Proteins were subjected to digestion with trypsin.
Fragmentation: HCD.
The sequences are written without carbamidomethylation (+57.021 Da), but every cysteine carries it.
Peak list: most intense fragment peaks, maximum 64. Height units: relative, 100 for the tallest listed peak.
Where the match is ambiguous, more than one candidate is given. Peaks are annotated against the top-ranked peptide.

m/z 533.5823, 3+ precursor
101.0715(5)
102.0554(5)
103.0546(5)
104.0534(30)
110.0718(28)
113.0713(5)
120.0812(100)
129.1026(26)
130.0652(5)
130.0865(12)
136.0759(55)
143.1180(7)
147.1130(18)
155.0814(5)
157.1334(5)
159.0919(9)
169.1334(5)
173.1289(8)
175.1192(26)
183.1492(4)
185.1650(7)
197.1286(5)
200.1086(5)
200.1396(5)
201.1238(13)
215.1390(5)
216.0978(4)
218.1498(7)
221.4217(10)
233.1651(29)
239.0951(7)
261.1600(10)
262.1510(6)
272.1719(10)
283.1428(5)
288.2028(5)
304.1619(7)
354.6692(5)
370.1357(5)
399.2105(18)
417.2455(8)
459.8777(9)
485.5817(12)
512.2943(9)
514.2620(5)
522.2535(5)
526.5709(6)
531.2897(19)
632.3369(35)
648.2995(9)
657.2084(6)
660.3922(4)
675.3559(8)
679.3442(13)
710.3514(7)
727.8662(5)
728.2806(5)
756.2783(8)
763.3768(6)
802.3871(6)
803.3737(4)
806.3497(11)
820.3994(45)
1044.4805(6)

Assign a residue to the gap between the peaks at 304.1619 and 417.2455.
They sit 113.0836 apart, and that matches leucine or isoleucine (L/I) (residue mass 113.0841).

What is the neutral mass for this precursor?
1597.725 Da, found by subtracting 1.00728 from the m/z and multiplying the difference by 3.

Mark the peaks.
- 102.0554: imm. E
- 104.0534: imm. M
- 120.0812: imm. F
- 175.1192: y_1
- 216.0978: internal TN
- 233.1651: a_2
- 261.1600: b_2
- 304.1619: y_2
- 417.2455: y_3
- 514.2620: y_4-NH3
- 531.2897: y_4
- 632.3369: y_5
- 648.2995: b_6
- 763.3768: y_6
- 802.3871: y_7-H2O
- 803.3737: y_7-NH3
- 820.3994: y_7

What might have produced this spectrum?
FLEGNSMGMTNLER - high